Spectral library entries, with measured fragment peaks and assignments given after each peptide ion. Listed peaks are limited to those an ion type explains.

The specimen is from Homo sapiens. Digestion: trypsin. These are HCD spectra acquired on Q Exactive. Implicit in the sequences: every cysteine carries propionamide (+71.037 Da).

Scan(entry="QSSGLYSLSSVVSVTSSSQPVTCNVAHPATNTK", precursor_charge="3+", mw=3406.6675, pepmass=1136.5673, msms=[(136.076,71,"imm. Y"),(188.103,92,"a2"),(198.087,84,"b2-18"),(216.098,241,"b2"),(303.130,67,"b3"),(343.125,313,"b4-17"),(345.177,80,"y3-17"),(360.151,88,"b4"),(362.203,76,"y3"),(445.241,112,"y4-18"),(455.224,90,"b5-18"),(456.209,481,"b5-17"),(463.252,95,"y4"),(473.236,139,"b5"),(618.288,101,"b6-18"),(619.271,178,"b6-17"),(631.342,1000,"y6"),(636.298,66,"b6"),(762.386,298,"y14(2+)"),(762.888,365,"y14(2+) M+1"),(768.401,208,"y7"),(817.909,64,"y15-17(2+)"),(818.405,126,"b8-18"),(839.438,193,"y8"),(1007.487,108,"y19(2+)"),(1007.989,231,"y19(2+) M+1"),(1052.546,77,"y10"),(1091.537,94,"b11-18"),(1100.536,123,"y21(2+)"),(1101.040,258,"y21(2+) M+1"),(1130.894,268,"parent-17(3+)"),(1150.071,134,"y22(2+)"),(1150.573,293,"y22(2+) M+1"),(1190.604,74,"b12-18"),(1191.608,85,"b12-18 M+1"),(1226.594,79,"y11"),(1243.124,73,"y24(2+)"),(1243.622,211,"y24(2+) M+1"),(1278.634,97,"b13-17"),(1286.641,129,"y25(2+)"),(1327.640,169,"y12"),(1386.700,75,"y27(2+)"),(1523.764,504,"y14"),(1524.767,617,"y29(2+)"),(1738.844,77,"y16"),(1739.854,90,"y16 M+1")])
Certainty: near certain